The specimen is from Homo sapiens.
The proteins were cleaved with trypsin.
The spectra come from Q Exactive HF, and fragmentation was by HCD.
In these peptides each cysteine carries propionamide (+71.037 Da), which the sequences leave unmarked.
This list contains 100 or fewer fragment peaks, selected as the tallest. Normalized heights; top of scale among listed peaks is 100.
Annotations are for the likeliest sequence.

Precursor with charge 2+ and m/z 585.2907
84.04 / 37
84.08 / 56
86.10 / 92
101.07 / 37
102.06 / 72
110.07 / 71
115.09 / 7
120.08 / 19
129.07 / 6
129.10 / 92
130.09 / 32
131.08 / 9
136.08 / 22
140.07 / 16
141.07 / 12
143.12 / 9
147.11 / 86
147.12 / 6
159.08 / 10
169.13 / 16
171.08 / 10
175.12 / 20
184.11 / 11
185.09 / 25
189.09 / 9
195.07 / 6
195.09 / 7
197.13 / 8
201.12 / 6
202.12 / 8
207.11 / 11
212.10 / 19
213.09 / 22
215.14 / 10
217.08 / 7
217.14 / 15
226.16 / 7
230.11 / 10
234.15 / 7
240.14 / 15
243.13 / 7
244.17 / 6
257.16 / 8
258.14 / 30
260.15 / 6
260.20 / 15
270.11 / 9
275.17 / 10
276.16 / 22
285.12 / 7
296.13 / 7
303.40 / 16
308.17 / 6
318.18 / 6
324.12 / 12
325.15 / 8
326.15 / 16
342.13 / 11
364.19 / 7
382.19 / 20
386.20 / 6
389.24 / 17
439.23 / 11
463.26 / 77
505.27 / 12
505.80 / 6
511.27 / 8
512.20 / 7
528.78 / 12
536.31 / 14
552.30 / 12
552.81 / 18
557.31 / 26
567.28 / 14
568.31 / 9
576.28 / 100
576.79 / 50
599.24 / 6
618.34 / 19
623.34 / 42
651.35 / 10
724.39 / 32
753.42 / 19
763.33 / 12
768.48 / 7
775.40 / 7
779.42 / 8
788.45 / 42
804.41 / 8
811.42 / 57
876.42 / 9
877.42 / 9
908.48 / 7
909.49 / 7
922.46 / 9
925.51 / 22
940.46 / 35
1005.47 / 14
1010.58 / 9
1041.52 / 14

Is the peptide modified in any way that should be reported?
None.

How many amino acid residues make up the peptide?
10 residues in total.

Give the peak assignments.
y1 +K (147.11) | y2 +E (276.16) | y3 +L (389.24) | y4 +F (536.31) | y5 +S (623.34) | y6 +T (724.39) | y7 +S (811.42) | y8 +E (940.46) | y9 +T (1041.52) | b2 +QT (230.11) | y1-H2O (129.10) | y1-NH3 (130.09) | y2-H2O (258.14) | y8-H2O (922.46) | b2-H2O (212.10) | b2-NH3 (213.09) | b3-NH3 (342.13) | b7-H2O (763.33) | b8-H2O (876.42) | b9-H2O (1005.47) | a1 (101.07) | a2 (202.12) | parent-H2O(2+) (576.28) | imm E-H2O (84.04) | imm K-NH3 (84.08) | imm L/I (86.10) | imm E (102.06) | imm F (120.08) | b8-H2O+i (877.42)

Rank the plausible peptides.
QTESTSFLEK
Reliability: near certain, 99%
Other contenders: none

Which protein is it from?
Proteasome subunit alpha type-6 (PSMA6, P60900), residues 172 to 181.

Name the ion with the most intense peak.
The peak at m/z 576.28 is assigned to parent-H2O(2+), which represents the whole peptide after loss of water.